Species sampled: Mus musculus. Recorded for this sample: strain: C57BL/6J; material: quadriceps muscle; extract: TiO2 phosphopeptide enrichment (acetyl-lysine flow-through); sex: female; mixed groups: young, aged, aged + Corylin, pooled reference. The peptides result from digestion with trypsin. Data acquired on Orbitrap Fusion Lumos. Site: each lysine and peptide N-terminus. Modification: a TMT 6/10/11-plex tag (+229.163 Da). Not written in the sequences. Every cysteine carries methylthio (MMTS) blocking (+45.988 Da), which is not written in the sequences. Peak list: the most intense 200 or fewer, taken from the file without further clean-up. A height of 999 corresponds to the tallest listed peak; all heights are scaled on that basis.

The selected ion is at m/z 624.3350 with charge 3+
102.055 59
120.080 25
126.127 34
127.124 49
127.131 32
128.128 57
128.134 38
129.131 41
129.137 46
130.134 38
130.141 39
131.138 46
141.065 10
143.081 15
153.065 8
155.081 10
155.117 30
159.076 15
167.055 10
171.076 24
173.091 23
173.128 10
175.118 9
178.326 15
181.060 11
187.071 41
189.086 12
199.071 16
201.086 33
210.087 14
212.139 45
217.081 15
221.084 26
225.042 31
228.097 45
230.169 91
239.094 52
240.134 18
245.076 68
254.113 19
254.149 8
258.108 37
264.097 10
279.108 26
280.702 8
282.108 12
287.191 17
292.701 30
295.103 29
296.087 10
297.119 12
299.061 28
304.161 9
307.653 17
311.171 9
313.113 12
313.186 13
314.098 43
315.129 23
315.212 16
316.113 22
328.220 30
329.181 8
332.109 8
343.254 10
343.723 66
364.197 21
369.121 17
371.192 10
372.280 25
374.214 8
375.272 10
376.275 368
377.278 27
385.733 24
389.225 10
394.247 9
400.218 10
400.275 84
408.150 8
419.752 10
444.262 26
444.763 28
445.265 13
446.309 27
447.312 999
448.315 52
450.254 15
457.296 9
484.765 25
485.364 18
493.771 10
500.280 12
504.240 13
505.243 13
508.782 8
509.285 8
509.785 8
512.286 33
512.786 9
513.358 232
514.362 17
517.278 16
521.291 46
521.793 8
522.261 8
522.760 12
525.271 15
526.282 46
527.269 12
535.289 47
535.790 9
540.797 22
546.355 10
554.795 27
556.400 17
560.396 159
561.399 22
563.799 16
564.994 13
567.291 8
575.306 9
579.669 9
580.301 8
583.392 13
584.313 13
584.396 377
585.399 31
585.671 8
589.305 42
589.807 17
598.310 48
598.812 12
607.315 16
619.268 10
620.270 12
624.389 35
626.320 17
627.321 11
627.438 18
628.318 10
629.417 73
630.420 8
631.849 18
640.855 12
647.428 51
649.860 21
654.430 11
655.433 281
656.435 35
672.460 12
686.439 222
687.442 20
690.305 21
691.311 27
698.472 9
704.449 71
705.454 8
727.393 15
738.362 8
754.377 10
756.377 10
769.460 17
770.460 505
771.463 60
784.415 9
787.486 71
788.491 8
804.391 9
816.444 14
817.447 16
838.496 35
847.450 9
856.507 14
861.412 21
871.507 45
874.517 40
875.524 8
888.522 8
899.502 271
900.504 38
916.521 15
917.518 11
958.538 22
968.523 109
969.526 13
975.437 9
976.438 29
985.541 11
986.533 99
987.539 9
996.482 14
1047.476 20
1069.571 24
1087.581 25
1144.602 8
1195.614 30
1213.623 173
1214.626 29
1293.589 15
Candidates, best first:
#1 GILAADESTGS(ph)IAK: 55%
#2 GILAADEST(ph)GSIAK: 30%
#3 GILAADES(ph)TGSIAK: 10%
Same sequence; the site is what is uncertain.
Identified fragments for the first candidate: y1 at 376.275, y2 at 447.312, y3 at 560.396, y3^2 at 280.702, y4 at 727.393, y4^2 at 364.197, y5 at 784.415, b1 at 287.191, b2 at 400.275, b3 at 513.358, b4 at 584.396, b5 at 655.433, b6 at 770.460, b7 at 899.502, b8 at 986.533, b9 at 1087.581, b10 at 1144.602, y4-98 at 629.417, y4-98^2 at 315.212, y5-98 at 686.439, y5-98^2 at 343.723, y6-98 at 787.486, y6-98^2 at 394.247, y7-98 at 874.517, b8-18 at 968.523, b9-18 at 1069.571, b11-98 at 1213.623, b11-18 at 1293.589, a2 at 372.280, a3 at 485.364, a4 at 556.400, a5 at 627.438, a7 at 871.507, a8 at 958.538, internal-TG-18 at 141.065, internal-AA at 143.081, internal-TG at 159.076, internal-ST-18 at 171.076, internal-AD at 187.071, internal-ST at 189.086, internal-ES-18 at 199.071, internal-ES at 217.081, internal-DE at 245.076, internal-AAD at 258.108, internal-DES-18 at 314.098, internal-ADE at 316.113, internal-DES at 332.109, internal-LAAD at 371.192, imm(E) at 102.055, cleaved tag at 230.169, tag reporter at 126.127, tag reporter at 127.124, tag reporter at 127.131, tag reporter at 128.128, tag reporter at 128.134, tag reporter at 129.131, tag reporter at 129.137, tag reporter at 130.134, tag reporter at 130.141, tag reporter at 131.138, y1 M+1 at 377.278, y2 M+1 at 448.315, b3 M+1 at 514.362, y3 M+1 at 561.399, b4 M+1 at 585.399, y4-98 M+1 at 630.420, b5 M+1 at 656.435, y5-98 M+1 at 687.442, b6 M+1 at 771.463, y6-98 M+1 at 788.491, y7-98 M+1 at 875.524, b7 M+1 at 900.504, b8-18 M+1 at 969.526, b8 M+1 at 987.539, b11-98 M+1 at 1214.626